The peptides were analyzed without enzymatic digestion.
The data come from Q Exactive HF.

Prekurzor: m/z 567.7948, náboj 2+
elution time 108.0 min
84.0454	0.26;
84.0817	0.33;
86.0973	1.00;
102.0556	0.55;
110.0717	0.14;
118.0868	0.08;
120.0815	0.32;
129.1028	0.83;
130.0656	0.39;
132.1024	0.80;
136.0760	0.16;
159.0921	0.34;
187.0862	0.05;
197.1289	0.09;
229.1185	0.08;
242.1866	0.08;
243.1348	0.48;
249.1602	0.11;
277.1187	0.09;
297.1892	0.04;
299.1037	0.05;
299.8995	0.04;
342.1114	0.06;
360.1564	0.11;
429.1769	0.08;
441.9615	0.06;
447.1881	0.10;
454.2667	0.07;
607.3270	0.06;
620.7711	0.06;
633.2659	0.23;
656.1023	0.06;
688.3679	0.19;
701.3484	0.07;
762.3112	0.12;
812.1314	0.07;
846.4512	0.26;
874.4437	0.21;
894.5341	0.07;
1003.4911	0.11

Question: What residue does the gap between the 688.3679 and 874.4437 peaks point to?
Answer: The two peaks differ by 186.0758; this matches tryptophan (W), residue mass 186.0793.

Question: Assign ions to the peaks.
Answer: 84.0454 -> immonium E-H2O | 84.0817 -> immonium K-NH3 | 86.0973 -> immonium L/I | 102.0556 -> immonium E | 120.0815 -> immonium F | 132.1024 -> y1 | 159.0921 -> immonium W | 242.1866 -> b2 | 243.1348 -> y2-H2O | 360.1564 -> int(PDF) | 447.1881 -> int(PDFS) | 454.2667 -> b4 | 633.2659 -> int(PDFSW) | 688.3679 -> b6 | 762.3112 -> int(PDFSWE) | 846.4512 -> a7 | 874.4437 -> b7 | 1003.4911 -> b8

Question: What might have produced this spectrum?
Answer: KLPDFSWEL, probability 99%

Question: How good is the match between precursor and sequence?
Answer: Theory gives m/z 567.7951; the error is then -0.6 ppm.

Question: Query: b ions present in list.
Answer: b2, b4, b6, b7 and b8.

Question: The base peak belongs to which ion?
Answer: The ion immonium L/I accounts for m/z 86.0973: the immonium ion of leucine or isoleucine.

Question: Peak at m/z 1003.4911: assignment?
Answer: Peak at m/z 1003.4911, assigned b8: the first 8 residues (KLPDFSWE), charge 1+.